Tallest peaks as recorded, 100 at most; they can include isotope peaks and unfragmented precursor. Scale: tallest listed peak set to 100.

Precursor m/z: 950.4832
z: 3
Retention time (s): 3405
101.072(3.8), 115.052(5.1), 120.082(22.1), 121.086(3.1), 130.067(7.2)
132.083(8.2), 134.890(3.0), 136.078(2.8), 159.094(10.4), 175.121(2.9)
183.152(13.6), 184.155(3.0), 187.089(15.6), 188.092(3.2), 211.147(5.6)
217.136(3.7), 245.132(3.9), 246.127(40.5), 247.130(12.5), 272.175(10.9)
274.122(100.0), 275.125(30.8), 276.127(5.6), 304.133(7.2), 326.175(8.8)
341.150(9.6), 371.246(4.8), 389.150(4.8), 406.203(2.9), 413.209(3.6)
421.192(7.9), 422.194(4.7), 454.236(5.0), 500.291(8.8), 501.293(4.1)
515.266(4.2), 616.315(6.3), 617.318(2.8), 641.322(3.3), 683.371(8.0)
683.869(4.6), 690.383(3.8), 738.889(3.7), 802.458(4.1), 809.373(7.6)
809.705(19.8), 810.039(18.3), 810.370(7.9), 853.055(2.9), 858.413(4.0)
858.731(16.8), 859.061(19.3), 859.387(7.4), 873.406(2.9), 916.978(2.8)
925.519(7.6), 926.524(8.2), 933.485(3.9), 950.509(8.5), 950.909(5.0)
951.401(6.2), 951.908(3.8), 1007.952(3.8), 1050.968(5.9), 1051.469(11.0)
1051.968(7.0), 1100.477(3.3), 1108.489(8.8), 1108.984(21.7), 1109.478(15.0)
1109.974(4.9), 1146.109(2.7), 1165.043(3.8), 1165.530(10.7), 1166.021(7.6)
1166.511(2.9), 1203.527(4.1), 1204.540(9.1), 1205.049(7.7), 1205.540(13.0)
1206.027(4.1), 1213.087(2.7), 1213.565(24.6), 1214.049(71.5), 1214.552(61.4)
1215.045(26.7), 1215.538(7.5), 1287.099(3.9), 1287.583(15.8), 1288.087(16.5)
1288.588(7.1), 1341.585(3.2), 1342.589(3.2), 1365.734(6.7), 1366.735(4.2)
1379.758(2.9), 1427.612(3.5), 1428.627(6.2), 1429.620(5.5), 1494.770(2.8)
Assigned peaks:
m/z 802.458: y7
m/z 1365.734: y12
m/z 683.371: y12^2+
m/z 1494.770: y13
m/z 1146.109: y20^2+
m/z 738.889: y13-H2O^2+
m/z 916.978: y16-NH3^2+
m/z 274.122: a2
m/z 326.175: internal VEP
m/z 454.236: internal QVEP
m/z 101.072: imm. Q
m/z 159.094: imm. W
m/z 275.125: a2 13C
m/z 276.127: a2 13C2
m/z 683.869: y12^2+ 13C
m/z 1366.735: y12 13C
What it could be:
1) WDQEAEQLQQVEPDTHIALADWVK	90%
Calculated mass: 2848.3668 Da | Precursor error: +21.4 ppm | Explained intensity: 20% | Backbone bonds with an ion: 4 of 23 | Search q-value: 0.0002 | Observed mass: 2848.428 Da
Apparently also in the isolation window: SWFPIDSIDEEVSHSNEEEDEVPR [z=3] - y1 175.121, y2 272.175, y3 371.246, b3 421.192, y4 500.291, y7 873.406, y10 1203.527, y12 1427.612

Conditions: Conditions of this sample: material: bacterial cells; medium: meat simulation medium; time: exponential growth phase. The digesting enzyme was trypsin. The mass spectrometer used was Q Exactive HF-X, with HCD as the fragmentation method.